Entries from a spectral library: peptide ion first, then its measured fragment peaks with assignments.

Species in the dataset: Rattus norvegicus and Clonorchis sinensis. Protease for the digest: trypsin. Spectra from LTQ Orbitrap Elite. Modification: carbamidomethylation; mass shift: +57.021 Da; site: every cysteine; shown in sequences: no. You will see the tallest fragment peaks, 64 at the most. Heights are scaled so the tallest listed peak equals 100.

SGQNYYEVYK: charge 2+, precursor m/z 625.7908
101.071/27.6 [immonium Q];102.055/6.4 [immonium E];104.052/3.0;110.071/18.0;
112.087/6.6;115.086/2.9;117.066/9.8 [a2];120.081/5.5;
129.066/6.0;129.102/23.4 [y1-H2O];130.086/13.5 [y1-NH3];133.043/3.4;
136.076/100.0 [immonium Y];141.102/3.9;145.061/17.3 [b2];147.113/26.8 [y1];
157.108/3.1;158.092/6.1;162.087/10.4;169.060/3.0;
175.119/19.3;181.061/4.3;186.087/8.1;198.087/3.8;
201.123/4.6;211.180/2.9;225.098/2.8;226.082/3.8;
229.117/4.1;235.143/3.1;238.082/4.1;243.108/3.0;
249.159/16.3;250.119/11.1;254.123/3.1;265.118/6.2;
273.118/6.4 [b3];278.113/8.9;283.103/4.0;292.166/4.6 [y2-H2O];
293.113/18.8;295.152/4.3;299.139/10.0;310.176/30.0 [y2];
325.115/6.1;327.133/10.4;344.121/4.2;370.135/3.0 [b4-NH3];
389.147/3.1;392.184/4.6 [int(YEV)];409.244/6.9 [y3];411.247/6.2;
424.150/3.2;441.175/7.0 [int(NYY)];456.177/6.8 [int(YYE)];482.229/4.3;
499.262/11.0;507.186/6.0;520.273/3.8 [y4-H2O];538.291/4.1 [y4];
570.218/3.5 [int(NYYE)];701.353/3.9 [y5];972.480/6.8;978.488/3.8
Assignment confidence: 99%

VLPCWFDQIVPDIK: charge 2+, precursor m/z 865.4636
101.073/12.2 [immonium Q];115.087/21.4;120.081/17.2 [immonium F];129.104/17.9 [y1-H2O];
130.088/9.7 [y1-NH3];133.045/9.6 [immonium C(cam)];136.077/100.0;147.114/37.3 [y1];
159.093/27.3 [immonium W];167.084/9.4;185.094/12.8;185.166/42.1 [a2];
186.088/13.4;197.132/7.2;201.126/10.5;213.088/77.4;
213.163/11.5 [b2];221.132/9.6;227.106/10.7;230.097/65.7;
238.123/6.4;244.094/23.5;258.092/99.0;260.199/70.6 [y2];
263.108/7.9;269.129/9.1;280.170/9.9;298.144/10.5;
298.180/7.1;299.141/59.0;306.166/9.6;308.165/8.7;
312.159/8.2 [int(VPD)];319.123/26.3;326.173/28.7 [int(PDI)];327.139/11.6;
332.128/8.1;334.158/6.9;343.202/7.3;347.119/19.1;
353.164/10.9;357.180/17.3 [int(DQI)];360.164/6.6;371.178/6.6 [int(LPC)];
375.227/13.3 [y3];391.164/30.7 [int(FDQ)];416.182/7.4;444.171/29.3 [int(PCW)];
472.280/82.0 [y4];494.194/6.8;504.252/8.4 [int(FDQI)];571.352/13.5 [y5];
577.251/8.2;585.329/6.6;591.245/12.9 [int(PCWF)];609.221/10.7 [int(CWFD)];
660.268/9.5;706.271/21.1 [int(PCWFD)];723.301/9.5;737.281/7.3;
834.331/14.6 [int(PCWFDQ)];947.419/8.3;971.519/7.2;1074.583/6.5 [y9]
Assignment confidence: 99%

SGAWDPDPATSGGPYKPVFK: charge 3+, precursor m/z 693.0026
102.055/5.6;110.071/15.1;117.066/6.1 [a2];120.080/47.1 [immonium F];
129.101/18.4 [y1-H2O];130.065/7.4;132.081/5.8;136.076/8.0 [immonium Y];
141.101/11.0;143.117/14.7;145.060/36.2 [b2];147.112/14.0 [y1];
159.091/100.0 [immonium W];160.096/7.4;169.096/20.6;169.132/9.8;
171.075/9.3;171.112/31.5;185.093/16.2;187.085/10.5;
197.127/11.4 [y3++];201.122/9.8;212.104/6.2;213.085/34.2;
216.096/12.5 [b3];228.135/6.1;229.116/14.6;230.130/6.3;
233.130/7.4;233.162/11.4;235.106/17.5;249.122/11.7;
252.135/7.4;253.091/19.0;258.125/7.7;263.100/12.2;
270.142/10.1 [int(PAT)];276.171/5.6;277.120/6.7;285.084/23.2;
294.179/31.9 [y2];295.127/17.2;300.154/14.9;302.111/13.3;
328.109/9.1 [int(DPD)];344.197/7.7 [int(PVF)];347.172/6.1;366.175/12.8;
381.177/6.9 [int(PDPA)];389.216/14.3 [int(PYK)];393.250/5.7 [y3];399.224/7.8;
402.179/5.6 [b4];407.265/9.0;434.203/6.7;481.202/20.8;
490.298/31.4 [y4];517.204/5.8 [b5];580.271/17.4;618.398/5.6 [y5];
674.860/9.2 [y13++];992.547/6.7 [y9];1079.573/9.9 [y10];1180.633/6.3 [y11]
Assignment confidence: 99%

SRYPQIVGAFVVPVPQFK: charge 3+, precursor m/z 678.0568
115.088/9.8;120.082/56.7 [immonium F];129.104/10.0 [y1-H2O];147.114/4.1 [y1];
169.135/20.1 [int(VP-CO)];197.130/15.6 [int(VP)];198.126/12.5 [int(PQ-CO)];219.152/12.1;
226.120/69.6 [int(PQ)];276.139/10.7 [int(QF)];294.183/31.9 [y2];316.664/10.9 [b5++];
347.215/5.9;358.214/4.7 [y6++];373.191/23.9 [int(PQF)];375.207/7.1 [int(VGAF)];
404.231/5.6 [y3-H2O];405.219/9.3 [y3-NH3];407.211/8.3 [b3];422.245/12.2 [y3];
484.257/6.0;519.296/100.0 [y4];618.368/5.2 [y5];632.317/34.2 [b5];
715.419/18.3 [y6];717.414/20.0 [a6];745.412/17.3 [b6];814.488/7.0 [y7];
816.478/9.1;901.496/16.9 [b8];944.534/33.7 [a9];972.537/22.9 [b9];
1091.614/31.0 [a10];1119.597/22.3 [b10];1190.669/24.0;1191.653/6.8
Assignment confidence: 99%

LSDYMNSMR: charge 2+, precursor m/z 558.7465
102.055/5.3;104.053/8.0 [immonium M];110.071/25.8;112.087/3.8 [immonium R-NH3];
120.081/3.8;129.102/8.8;130.087/4.4;136.076/44.8 [immonium Y];
143.118/9.1;147.113/8.7;157.134/4.3;158.093/9.8 [y1-NH3];
171.113/14.9;173.128/22.6 [a2];175.072/3.8 [int(SD-CO)];175.119/33.8 [y1];
183.114/7.8 [b2-H2O];191.085/7.1 [int(SM-CO)];201.123/15.7 [b2];202.082/7.8 [int(NS)];
203.067/5.6 [int(SD)];204.136/4.5;209.139/8.8;213.161/4.5;
219.081/4.8 [int(SM)];219.114/5.2;229.117/8.2;242.150/9.8;
246.092/5.0 [int(MN)];251.102/20.1 [int(DY-CO)];257.162/8.9;258.145/16.4;
267.117/5.6 [int(YM-CO)];275.172/5.8;279.098/10.5 [int(DY)];284.198/4.0;
289.135/8.9 [y2-NH3];295.110/6.8 [int(YM)];298.137/6.6 [b3-H2O];306.160/5.9 [y2];
315.114/5.1 [int(MNS-H2O)];316.151/4.2 [b3];333.124/9.8 [int(MNS)];354.157/5.2;
358.160/4.4;366.131/12.0 [int(SDY)];372.164/7.0;376.165/7.5 [y3-NH3];
388.254/9.3;393.185/9.0;393.228/4.9;409.155/4.6 [int(YMN)];
444.468/100.0;444.584/4.1;472.197/3.7;473.181/4.3;
490.203/9.9 [y4-NH3];507.234/20.9 [y4];587.305/5.3;638.276/28.1 [y5];
801.336/36.7 [y6];916.365/25.3 [y7];985.380/3.6 [y8-H2O];1003.395/27.9 [y8]
Assignment confidence: 99%